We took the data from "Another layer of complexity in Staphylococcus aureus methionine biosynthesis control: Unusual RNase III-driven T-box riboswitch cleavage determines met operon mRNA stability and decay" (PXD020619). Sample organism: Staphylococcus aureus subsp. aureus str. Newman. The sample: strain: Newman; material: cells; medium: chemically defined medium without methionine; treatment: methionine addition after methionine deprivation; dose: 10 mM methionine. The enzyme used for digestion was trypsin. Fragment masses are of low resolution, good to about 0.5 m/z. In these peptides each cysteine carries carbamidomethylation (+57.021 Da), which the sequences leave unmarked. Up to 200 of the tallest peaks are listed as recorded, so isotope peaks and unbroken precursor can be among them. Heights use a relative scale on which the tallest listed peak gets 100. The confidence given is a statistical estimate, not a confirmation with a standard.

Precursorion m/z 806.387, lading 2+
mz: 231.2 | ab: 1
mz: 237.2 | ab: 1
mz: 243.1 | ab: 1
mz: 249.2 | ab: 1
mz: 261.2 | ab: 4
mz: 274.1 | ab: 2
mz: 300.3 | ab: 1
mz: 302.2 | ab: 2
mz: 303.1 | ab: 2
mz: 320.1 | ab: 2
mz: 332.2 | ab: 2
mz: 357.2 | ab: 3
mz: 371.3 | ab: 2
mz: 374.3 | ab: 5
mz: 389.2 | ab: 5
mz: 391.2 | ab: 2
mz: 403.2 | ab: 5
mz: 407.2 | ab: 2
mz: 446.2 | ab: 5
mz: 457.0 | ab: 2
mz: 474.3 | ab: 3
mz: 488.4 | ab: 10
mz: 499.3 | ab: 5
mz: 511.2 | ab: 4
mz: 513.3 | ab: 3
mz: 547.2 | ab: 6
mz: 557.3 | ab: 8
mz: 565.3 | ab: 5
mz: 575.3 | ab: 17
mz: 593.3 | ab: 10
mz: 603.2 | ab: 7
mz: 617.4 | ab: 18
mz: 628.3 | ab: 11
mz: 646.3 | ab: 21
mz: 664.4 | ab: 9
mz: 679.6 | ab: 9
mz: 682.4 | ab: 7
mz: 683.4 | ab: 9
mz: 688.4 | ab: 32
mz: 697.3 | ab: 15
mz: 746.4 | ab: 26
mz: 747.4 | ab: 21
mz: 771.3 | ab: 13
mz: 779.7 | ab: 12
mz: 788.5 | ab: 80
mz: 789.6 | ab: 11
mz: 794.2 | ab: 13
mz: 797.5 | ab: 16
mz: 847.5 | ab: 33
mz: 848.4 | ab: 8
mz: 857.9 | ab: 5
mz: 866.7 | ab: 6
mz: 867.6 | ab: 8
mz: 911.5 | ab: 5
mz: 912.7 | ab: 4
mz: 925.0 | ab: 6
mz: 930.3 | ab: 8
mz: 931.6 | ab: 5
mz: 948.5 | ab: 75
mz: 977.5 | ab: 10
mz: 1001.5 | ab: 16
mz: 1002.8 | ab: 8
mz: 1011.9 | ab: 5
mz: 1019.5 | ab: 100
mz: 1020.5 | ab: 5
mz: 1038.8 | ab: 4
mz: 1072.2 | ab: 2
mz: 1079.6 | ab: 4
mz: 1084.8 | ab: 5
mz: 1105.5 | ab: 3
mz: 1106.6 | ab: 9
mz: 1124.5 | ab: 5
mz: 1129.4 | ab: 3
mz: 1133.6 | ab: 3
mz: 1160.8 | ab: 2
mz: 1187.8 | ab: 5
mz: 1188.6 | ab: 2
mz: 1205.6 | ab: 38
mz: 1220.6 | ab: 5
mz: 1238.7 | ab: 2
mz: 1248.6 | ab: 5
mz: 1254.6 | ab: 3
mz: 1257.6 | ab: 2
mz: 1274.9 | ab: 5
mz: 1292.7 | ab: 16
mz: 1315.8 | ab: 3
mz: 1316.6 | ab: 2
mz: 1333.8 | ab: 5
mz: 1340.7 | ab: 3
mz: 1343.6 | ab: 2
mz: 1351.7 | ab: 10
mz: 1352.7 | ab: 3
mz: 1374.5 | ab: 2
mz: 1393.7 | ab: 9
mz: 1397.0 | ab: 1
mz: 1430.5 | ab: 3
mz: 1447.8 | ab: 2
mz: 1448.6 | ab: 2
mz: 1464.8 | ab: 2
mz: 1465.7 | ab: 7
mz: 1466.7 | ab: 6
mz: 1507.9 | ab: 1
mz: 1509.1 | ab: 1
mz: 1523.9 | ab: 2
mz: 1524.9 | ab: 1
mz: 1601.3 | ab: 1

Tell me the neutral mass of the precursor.
Result 1610.759 Da; calc: (m/z − 1.00728) × 2.

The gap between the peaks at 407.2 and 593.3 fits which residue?
The peaks are 186.1 apart, matching tryptophan (W) with residue mass 186.1.

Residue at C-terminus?
K (lysine).

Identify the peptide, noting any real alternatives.
FATSWATTEENLNK
Conf.: confident
Runners-up: -

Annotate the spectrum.
* 261.2 = y2
* 302.2 = b3-H2O
* 320.1 = b3
* 357.2 = y3-NH3
* 374.3 = y3
* 389.2 = b4-H2O
* 407.2 = b4
* 488.4 = y4
* 565.3 = a5
* 575.3 = b5-H2O
* 593.3 = b5
* 617.4 = y5
* 646.3 = b6-H2O
* 664.4 = b6
* 688.4 = y12-H2O++
* 697.3 = y12++
* 746.4 = y6
* 797.5 = prec-H2O++
* 847.5 = y7
* 948.5 = y8
* 977.5 = b9-H2O
* 1001.5 = y9-H2O
* 1019.5 = y9
* 1020.5 = y9 13C
* 1106.6 = b10-H2O
* 1124.5 = b10
* 1205.6 = y10
* 1220.6 = b11-H2O
* 1238.7 = b11
* 1292.7 = y11
* 1333.8 = b12-H2O
* 1351.7 = b12
* 1352.7 = b12 13C
* 1393.7 = y12
* 1464.8 = y13
* 1465.7 = b13
* 1466.7 = b13 13C

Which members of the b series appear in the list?
b3, b4, b5, b6, b10, b11, b12 and b13.

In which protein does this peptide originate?
Aromatic amino acid beta-eliminating lyase (NWMN_1228, A0A0H3K8H1), residues 333 to 346.

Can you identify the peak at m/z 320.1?
At m/z 320.1: b3, corresponding to the first 3 residues (FAT), charge 1+.

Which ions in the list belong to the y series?
y2, y3, y4, y5, y6, y7, y8, y9, y10, y11, y12 and y13.